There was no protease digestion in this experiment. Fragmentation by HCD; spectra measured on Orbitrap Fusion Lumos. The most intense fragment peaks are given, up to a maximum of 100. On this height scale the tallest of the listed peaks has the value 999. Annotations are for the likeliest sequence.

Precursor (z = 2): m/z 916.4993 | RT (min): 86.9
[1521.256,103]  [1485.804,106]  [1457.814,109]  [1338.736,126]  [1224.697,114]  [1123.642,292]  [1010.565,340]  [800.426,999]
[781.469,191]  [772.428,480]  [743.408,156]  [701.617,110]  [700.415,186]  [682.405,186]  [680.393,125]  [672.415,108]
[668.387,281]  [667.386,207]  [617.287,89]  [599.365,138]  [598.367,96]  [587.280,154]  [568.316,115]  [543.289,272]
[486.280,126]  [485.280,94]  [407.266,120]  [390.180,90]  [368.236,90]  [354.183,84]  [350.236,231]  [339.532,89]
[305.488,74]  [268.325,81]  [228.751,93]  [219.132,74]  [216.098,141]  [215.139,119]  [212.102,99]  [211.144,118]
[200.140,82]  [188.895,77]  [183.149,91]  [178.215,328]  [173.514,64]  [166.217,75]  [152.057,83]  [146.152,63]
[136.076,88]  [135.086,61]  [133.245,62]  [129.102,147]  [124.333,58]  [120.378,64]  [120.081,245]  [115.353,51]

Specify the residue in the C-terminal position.
T, threonine.

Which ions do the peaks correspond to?
- 120.081: F immonium
- 219.132: y2
- 390.180: internal NFQ
- 543.289: b5
- 743.408: b14^2
- 772.428: a8
- 800.426: b8
- 1010.565: b10
- 1123.642: b11
- 1224.697: b12
- 1338.736: b13
- 1457.814: a14
- 1485.804: b14

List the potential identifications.
RTAVDSGIPLLTNFQVT (0.99)